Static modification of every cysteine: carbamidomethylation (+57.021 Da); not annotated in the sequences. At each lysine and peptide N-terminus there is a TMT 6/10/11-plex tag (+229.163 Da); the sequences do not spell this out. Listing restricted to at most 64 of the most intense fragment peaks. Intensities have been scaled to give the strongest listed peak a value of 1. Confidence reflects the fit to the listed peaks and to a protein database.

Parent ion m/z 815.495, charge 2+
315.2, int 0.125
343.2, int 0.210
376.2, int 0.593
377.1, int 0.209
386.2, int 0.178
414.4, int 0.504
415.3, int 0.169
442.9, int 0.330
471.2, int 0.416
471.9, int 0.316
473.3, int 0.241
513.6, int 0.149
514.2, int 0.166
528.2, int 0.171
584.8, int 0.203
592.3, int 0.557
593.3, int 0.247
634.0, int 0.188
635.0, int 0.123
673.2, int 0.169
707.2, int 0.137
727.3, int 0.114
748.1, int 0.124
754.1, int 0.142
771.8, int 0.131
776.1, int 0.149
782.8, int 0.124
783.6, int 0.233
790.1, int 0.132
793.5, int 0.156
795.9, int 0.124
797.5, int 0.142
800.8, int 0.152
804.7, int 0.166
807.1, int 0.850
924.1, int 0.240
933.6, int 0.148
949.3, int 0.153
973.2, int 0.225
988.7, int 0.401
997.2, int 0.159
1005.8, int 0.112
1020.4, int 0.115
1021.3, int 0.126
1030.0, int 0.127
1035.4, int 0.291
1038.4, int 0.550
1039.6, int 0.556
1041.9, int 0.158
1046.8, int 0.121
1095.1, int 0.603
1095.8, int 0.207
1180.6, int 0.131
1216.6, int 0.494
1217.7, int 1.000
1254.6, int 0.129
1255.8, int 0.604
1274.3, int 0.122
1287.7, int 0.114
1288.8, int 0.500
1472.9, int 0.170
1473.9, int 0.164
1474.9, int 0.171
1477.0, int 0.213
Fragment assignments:
376.2  y1 +K
592.3  y3 +TD
707.2  y4 +D
933.6  y6 +LL
1020.4  y7 +S
1216.6  y9 +PV
1287.7  y10 +A
343.2  b1 +L
414.4  b2 +A
1254.6  b10
315.2  a1
386.2  a2
377.1  y1 isotope
415.3  b2 isotope
593.3  y3 isotope
ID: LAPVSLLDTDK, probability 0.99
Mods: only the fixed ones
Matched intensity: 24%
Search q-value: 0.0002
From protein: Protein AATF (Aatf, Q9JKX4)
Location: 58-68
Species: Mus musculus

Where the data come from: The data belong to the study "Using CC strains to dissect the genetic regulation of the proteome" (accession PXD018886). Species of origin: Mus musculus. Experimental condition: material: liver; strain: Collaborative Cross inbred strains (mixed); mixed: 10 Collaborative Cross mice of both sexes plus pooled reference channel. The peptides come from proteins digested with trypsin. The instrument in this experiment was Orbitrap Fusion Lumos; ions were fragmented by CID. Fragment tolerance: 0.5 m/z.